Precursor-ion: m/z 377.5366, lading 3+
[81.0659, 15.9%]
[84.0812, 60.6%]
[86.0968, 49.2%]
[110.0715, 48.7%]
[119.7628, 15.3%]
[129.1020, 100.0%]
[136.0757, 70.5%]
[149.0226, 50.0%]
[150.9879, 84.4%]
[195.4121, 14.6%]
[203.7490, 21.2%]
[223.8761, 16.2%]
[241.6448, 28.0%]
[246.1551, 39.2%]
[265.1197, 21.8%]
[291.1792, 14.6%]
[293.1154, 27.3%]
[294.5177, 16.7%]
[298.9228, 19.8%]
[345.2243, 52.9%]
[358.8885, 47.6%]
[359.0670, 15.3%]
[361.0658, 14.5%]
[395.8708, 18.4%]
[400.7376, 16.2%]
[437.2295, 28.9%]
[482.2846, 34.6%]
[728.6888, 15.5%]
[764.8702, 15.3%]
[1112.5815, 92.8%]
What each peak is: 246.1551 is y2 +AR | 345.2243 is y3 +V | 482.2846 is y4 +H | 241.6448 is y4^2+ | 291.1792 is y5^2+ +V | 437.2295 is y7^2+ +YE | 84.0812 is Imm-K-NH3 | 110.0715 is Imm-H | 136.0757 is Imm-Y
Putative peptide: EKYEVHVAR (prob. 98%)
Elemental formula: C50H79N15O15 | Calculated monoisotopic mass: 1129.5880 Da | Precursor mass error: -0.0 ppm | Intensity explained: 35% | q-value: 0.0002 | Taxon: Flavobacterium johnsoniae | Measured neutral mass: 1129.588 Da | Order not shown by the fragments: E1-K2, Y3-E4, A8-R9

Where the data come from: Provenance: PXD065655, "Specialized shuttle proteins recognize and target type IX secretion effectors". Source organism: Flavobacterium johnsoniae. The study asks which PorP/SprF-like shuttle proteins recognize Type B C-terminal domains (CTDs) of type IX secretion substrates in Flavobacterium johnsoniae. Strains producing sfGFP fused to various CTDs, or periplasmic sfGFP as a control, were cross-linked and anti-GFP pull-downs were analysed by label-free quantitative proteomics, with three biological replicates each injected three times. The digesting enzyme was trypsin. The experiment used Q Exactive Plus as its mass spectrometer. Multiply charged fragments may be listed at their singly charged m/z, since the data were charge-deconvoluted.